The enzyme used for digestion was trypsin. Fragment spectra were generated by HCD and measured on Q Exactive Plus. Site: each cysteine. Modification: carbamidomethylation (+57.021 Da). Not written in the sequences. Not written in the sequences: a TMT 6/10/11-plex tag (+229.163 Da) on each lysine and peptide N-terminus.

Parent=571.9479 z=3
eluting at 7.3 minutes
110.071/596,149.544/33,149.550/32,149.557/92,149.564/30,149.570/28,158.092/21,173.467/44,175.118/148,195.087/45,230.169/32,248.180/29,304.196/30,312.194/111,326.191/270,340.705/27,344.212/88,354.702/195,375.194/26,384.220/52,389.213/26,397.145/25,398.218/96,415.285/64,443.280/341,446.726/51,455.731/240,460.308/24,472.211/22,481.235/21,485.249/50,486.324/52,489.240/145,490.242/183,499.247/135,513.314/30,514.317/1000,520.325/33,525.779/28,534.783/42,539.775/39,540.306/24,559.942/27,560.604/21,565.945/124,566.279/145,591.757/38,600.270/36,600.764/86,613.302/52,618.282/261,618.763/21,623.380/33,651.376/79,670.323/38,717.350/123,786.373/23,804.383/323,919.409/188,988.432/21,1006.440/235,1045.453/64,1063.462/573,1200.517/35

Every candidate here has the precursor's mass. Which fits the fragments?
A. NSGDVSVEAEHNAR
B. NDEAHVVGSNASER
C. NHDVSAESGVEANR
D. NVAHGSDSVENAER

D, namely NVAHGSDSVENAER.

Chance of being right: 99%
Fragment annotation:
110.071 immonium H
158.092 y1-NH3
175.118 y1
195.087 int. HG
230.169 cleaved tag
326.191 b4 2+
344.212 b1
354.702 b5 2+
375.194 y3
389.213 b6-H2O 2+
397.145 int. HGSD
398.218 b6 2+
415.285 a2
443.280 b2
446.726 b7-H2O 2+
455.731 b7 2+
472.211 y4-NH3
486.324 a3
489.240 y4
490.242 b8-H2O 2+
499.247 b8 2+
514.317 b3
539.775 b9-H2O 2+
565.945 precursor-H2O 3+
566.279 precursor-NH3 3+
591.757 y11-H2O 2+
600.270 y5-H2O
600.764 y11 2+
613.302 b10 2+
618.282 y5
623.380 a4
651.376 b4
670.323 b11 2+
717.350 y6
786.373 y7-H2O
804.383 y7
919.409 y8
988.432 y9-H2O
1006.440 y9
1045.453 y10-H2O
1063.462 y10
1200.517 y11